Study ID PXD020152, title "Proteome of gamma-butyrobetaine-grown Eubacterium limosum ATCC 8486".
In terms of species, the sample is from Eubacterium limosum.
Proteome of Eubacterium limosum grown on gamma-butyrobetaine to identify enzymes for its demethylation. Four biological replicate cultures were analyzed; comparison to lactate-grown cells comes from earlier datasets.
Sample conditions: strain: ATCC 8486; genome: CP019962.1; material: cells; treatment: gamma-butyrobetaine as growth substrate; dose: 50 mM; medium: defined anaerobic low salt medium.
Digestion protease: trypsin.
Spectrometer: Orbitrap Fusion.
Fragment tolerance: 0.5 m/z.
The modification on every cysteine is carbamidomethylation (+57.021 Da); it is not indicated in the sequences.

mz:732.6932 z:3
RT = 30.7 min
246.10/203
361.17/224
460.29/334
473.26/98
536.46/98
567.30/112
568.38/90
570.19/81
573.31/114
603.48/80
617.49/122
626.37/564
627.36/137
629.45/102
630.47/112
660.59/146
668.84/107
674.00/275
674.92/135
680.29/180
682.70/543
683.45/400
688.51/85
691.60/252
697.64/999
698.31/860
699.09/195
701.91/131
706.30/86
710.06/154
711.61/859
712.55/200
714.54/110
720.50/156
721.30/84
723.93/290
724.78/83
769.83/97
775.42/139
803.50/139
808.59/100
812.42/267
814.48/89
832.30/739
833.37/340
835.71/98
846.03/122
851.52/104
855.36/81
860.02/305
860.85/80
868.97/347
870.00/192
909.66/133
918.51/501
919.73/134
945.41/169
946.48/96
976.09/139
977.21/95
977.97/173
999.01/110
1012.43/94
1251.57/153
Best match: LECGREETLYIGDSLVDAR
Probability correct: 99%
PTMs: only the fixed ones
Molecular formula: C92H150N26O34S
Theoretical neutral mass: 2195.0528 Da
Mass error: +2.2 ppm
Explained intensity: 49%
Bond coverage: 7 of 18
Measured neutral mass: 2195.058 Da
Marked peaks:
246.10: y(2)
361.17: y(3)
460.29: y(4)
473.26: y(9)^2
573.31: y(5)
617.49: b(10)-H2O^2
626.37: b(10)^2
674.00: b(11)-H2O^2
682.70: b(11)^2
711.61: b(12)^2
775.42: y(7)
803.50: b(14)-H2O^2
812.42: b(14)^2
832.30: y(8)
833.37: y(8)+i
860.02: b(15)-H2O^2 or y(15)-H2O^2
868.97: y(15)^2 or b(15)^2
909.66: b(16)-H2O^2
918.51: b(16)^2
945.41: y(9)
946.48: y(9)+i
976.09: b(17)^2
1251.57: b(10)